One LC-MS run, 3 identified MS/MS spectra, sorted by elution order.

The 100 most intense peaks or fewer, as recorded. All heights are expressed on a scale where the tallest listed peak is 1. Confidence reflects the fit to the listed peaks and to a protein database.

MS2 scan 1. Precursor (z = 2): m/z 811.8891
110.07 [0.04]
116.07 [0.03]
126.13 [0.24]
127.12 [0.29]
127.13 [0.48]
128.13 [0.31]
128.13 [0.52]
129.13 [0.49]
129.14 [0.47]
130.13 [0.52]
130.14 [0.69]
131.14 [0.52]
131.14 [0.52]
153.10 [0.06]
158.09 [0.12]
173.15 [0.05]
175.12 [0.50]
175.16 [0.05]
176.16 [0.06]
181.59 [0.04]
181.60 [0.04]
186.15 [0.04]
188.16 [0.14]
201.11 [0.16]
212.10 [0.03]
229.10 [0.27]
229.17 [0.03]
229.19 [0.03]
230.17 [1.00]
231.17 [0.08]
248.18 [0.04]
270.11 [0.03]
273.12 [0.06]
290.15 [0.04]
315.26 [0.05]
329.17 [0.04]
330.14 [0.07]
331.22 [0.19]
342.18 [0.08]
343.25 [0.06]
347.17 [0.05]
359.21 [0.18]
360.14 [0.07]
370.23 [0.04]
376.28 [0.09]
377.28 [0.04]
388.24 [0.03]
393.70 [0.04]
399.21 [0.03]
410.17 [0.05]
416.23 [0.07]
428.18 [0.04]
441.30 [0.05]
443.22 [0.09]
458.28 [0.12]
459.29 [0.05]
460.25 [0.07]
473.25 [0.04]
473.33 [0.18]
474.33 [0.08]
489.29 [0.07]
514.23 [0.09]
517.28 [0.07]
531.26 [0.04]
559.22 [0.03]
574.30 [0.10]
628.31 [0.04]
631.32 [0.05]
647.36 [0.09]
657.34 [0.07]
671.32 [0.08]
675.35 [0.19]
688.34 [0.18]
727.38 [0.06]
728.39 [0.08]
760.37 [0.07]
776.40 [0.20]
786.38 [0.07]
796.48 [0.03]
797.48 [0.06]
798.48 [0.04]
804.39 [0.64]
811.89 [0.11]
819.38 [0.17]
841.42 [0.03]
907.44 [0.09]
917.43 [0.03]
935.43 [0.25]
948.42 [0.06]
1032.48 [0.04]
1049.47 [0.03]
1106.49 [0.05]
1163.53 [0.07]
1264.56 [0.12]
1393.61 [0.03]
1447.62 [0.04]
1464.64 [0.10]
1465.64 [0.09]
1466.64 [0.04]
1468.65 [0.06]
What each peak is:
175.12	y1
290.15	y2
347.17	y3
460.25	y4
688.34	y6
819.38	y7
948.42	y8
1049.47	y9
1106.49	y10
1264.56	y12
359.21	b1
416.23	b2
517.28	b3
574.30	b4
675.35	b5
804.39	b6
935.43	b7
1032.48	b8
1163.53	b9
158.09	y1-17
273.12	y2-17
330.14	y3-17
443.22	y4-17
671.32	y6-17
657.34	b5-18
786.38	b6-18
917.43	b7-18
331.22	a1
388.24	a2
489.29	a3
647.36	a5
776.40	a6
907.44	a7
811.89	parent^2
201.11	int MP-28
229.10	int MP
342.18	int PMI
360.14	int MPM
399.21	int PMIG
514.23	int PMIGD
230.17	intact tag
126.13	reporter ion
127.12	reporter ion
127.13	reporter ion
128.13	reporter ion
128.13	reporter ion
129.13	reporter ion
129.14	reporter ion
130.13	reporter ion
130.14	reporter ion
131.14	reporter ion
131.14	reporter ion
231.17	intact tag+i
Top hit: [+229.1629]-EGTGTEMPMIGDR
Assignment confidence: 0.99
Chemical formula: C63[13C]4H112N17[15N]O24S2 | Residues whose order the peaks leave open: none

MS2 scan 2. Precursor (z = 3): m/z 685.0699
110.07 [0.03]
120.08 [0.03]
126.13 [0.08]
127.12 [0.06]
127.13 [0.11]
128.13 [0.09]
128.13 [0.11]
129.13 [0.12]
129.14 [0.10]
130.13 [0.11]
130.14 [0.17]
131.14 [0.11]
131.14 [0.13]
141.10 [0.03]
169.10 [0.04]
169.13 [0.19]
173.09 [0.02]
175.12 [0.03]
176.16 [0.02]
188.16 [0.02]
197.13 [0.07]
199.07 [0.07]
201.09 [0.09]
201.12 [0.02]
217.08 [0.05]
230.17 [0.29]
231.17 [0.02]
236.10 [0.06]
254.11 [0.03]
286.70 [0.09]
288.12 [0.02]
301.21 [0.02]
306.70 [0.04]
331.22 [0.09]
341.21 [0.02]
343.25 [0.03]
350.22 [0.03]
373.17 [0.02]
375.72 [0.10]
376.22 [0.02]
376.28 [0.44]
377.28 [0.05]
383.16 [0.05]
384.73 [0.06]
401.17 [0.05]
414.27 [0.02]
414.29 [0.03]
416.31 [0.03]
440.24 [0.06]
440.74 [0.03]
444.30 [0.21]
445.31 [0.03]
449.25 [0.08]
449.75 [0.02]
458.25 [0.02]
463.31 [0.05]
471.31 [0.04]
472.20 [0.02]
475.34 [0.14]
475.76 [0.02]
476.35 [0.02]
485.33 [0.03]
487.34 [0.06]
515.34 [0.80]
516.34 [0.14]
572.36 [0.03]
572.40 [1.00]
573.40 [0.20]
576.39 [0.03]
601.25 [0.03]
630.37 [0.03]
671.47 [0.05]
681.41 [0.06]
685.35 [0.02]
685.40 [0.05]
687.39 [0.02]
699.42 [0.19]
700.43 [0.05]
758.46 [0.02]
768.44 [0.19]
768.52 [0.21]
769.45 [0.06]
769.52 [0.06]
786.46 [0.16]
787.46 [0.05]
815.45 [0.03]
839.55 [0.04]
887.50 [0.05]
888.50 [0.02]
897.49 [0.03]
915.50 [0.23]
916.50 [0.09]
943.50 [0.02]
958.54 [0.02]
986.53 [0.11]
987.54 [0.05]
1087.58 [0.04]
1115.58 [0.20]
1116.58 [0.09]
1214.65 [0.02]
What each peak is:
376.28	y1
475.34	y2
572.40	y3
286.70	y3^2
671.47	y4
768.52	y5
839.55	y6
331.22	b1
444.30	b2
515.34	b3
699.42	b5
786.46	b6
915.50	b7
986.53	b8
1115.58	b9
1214.65	b10
681.41	b5-18
768.44	b6-18
897.49	b7-18
416.31	a2
487.34	a3
758.46	a6
887.50	a7
958.54	a8
1087.58	a9
141.10	int AP-28
169.10	int AP
169.13	int PV-28
173.09	int EA-28
197.13	int PV
199.07	int SE-18
201.09	int EA
217.08	int SE
288.12	int SEA
401.17	int PSSE
472.20	int PSSEA
601.25	int PSSEAE
230.17	intact tag
126.13	reporter ion
127.12	reporter ion
127.13	reporter ion
128.13	reporter ion
128.13	reporter ion
129.13	reporter ion
129.14	reporter ion
130.13	reporter ion
130.14	reporter ion
131.14	reporter ion
131.14	reporter ion
231.17	intact tag+i
377.28	y1+i
445.31	b2+i
476.35	y2+i
516.34	b3+i
573.40	y3+i
700.43	b5+i
769.45	b6-18+i
769.52	y5+i
787.46	b6+i
888.50	a7+i
916.50	b7+i
987.54	b8+i
1116.58	b9+i
Top hit: [+229.1629]-TLAPSSEAEVAPVPVK[+229.1629]
Assignment confidence: 0.99
Chemical formula: C87[13C]8H159N19[15N]2O28 | Residues whose order the peaks leave open: P4-S5
Looks chimeric with: [+229.1629]-AITDGQAGFGNDTLSK[+229.1629] (3+, m/z 685.04): b2 414.29, y2 463.31, y3 576.39, b4 630.37, b5 687.39, b6 815.45, b8 943.50

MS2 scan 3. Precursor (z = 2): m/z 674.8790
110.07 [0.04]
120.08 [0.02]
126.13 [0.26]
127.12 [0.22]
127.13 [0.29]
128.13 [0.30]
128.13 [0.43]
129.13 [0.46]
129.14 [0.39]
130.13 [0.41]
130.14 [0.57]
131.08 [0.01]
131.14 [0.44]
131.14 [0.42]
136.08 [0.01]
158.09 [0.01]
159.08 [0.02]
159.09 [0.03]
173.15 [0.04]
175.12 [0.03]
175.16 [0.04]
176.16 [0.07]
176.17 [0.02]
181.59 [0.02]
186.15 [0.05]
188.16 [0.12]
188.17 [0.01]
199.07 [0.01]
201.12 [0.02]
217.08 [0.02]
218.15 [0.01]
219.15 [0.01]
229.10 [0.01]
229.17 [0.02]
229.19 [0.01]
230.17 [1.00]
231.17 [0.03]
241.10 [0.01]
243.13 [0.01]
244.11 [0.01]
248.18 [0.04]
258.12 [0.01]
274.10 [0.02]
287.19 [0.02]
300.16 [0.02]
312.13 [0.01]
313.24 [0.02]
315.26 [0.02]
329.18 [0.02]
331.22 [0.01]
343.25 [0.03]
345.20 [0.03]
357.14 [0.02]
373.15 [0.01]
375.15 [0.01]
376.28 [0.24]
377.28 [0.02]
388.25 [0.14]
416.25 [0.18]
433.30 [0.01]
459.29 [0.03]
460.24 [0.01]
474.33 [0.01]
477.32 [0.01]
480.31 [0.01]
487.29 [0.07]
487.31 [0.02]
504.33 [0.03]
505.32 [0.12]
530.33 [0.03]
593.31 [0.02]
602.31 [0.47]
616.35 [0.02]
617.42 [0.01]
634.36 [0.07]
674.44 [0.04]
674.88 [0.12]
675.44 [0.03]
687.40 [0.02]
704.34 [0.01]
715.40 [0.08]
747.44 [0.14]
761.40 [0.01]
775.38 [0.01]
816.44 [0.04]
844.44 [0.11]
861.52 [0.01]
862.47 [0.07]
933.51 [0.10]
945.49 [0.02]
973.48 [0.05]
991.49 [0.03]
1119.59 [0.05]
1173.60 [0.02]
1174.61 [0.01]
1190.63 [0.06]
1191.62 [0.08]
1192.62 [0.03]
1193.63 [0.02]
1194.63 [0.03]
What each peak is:
376.28	y1
505.32	y2
634.36	y3
747.44	y4
862.47	y5
933.51	y6
416.25	b1
487.29	b2
602.31	b3
715.40	b4
844.44	b5
973.48	b6
487.31	y2-18
616.35	y3-18
388.25	a1
459.29	a2
687.40	a4
816.44	a5
945.49	a6
674.88	parent^2
243.13	int LE
300.16	int ADL
159.09	imm. W
230.17	intact tag
126.13	reporter ion
127.12	reporter ion
127.13	reporter ion
128.13	reporter ion
128.13	reporter ion
129.13	reporter ion
129.14	reporter ion
130.13	reporter ion
130.14	reporter ion
131.14	reporter ion
131.14	reporter ion
231.17	intact tag+i
377.28	y1+i
Top hit: [+229.1629]-WADLEEK[+229.1629]
Assignment confidence: 0.99
Chemical formula: C56[13C]8H99N11[15N]2O18 | Organism: Sus scrofa | Residues whose order the peaks leave open: none

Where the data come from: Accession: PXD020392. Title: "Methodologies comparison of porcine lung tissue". Species sampled: Sus scrofa domesticus. The sample: material: lung tissue; tmt mix: control and hydrogen sulfide inhalation lung samples; fraction: fraction 4. The digest was prepared with trypsin. The measurements used Orbitrap Fusion Lumos as the mass spectrometer and HCD for fragmentation.